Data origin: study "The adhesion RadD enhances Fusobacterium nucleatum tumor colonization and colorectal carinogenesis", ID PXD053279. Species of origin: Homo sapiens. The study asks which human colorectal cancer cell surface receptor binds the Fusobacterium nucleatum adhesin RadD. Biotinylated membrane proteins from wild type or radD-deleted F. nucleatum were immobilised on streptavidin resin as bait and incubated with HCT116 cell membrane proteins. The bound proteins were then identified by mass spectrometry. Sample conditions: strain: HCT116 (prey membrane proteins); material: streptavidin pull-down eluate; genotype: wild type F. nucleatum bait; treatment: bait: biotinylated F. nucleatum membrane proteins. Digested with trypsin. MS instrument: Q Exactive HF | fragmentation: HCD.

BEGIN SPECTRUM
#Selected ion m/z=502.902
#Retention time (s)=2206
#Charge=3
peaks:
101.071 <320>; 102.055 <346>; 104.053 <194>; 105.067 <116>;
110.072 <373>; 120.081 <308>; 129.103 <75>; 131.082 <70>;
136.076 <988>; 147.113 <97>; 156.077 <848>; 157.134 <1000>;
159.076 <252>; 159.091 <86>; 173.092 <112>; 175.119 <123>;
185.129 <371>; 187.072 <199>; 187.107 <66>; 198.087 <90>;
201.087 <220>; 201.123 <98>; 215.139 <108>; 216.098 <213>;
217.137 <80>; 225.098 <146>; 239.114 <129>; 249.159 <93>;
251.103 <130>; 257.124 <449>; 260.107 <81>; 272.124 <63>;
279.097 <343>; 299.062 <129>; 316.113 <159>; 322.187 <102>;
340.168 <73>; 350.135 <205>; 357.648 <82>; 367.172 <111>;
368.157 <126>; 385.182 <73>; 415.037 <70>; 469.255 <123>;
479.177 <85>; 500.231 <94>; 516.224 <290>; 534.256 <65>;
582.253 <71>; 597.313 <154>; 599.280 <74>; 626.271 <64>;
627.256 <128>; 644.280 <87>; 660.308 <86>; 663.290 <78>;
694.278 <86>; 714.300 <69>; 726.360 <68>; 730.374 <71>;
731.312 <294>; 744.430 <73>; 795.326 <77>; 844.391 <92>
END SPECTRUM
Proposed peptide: ALYDAELSQMQTH - 0.99
Modifications: none; Elemental formula: C64H99N17O23S; Matched intensity: 75%; Cleavages seen: 9 of 12; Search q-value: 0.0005; Neutral mass: 1505.684 Da; Peptide ends: one end was not made by the enzyme
Labelled peaks: y1 +H = 156.077; y2 +T = 257.124; y3 +Q = 385.182; y4 +M = 516.224; y5 +Q = 644.280; y6 +S = 731.312; y7 +L = 844.391; b2 +AL = 185.129; b5 +YDA = 534.256; b6 +E = 663.290; y2-H2O = 239.114; y3-H2O = 367.172; y3-NH3 = 368.157; y5-H2O = 626.271; y5-NH3 = 627.256; y6-NH3++ = 357.648; a2 = 157.134; internal DA-CO = 159.076; internal AE-CO = 173.092; internal DA = 187.072; internal SQ-H2O = 198.087; internal AE = 201.087; internal LS = 201.123; internal SQ = 216.098; internal YD-CO = 251.103; internal QM = 260.107; internal YD = 279.097; internal DAE = 316.113; internal YDA = 350.135; internal YDAE = 479.177; Imm-Q = 101.071; Imm-E = 102.055; Imm-M = 104.053; Imm-H = 110.072; Imm-Y = 136.076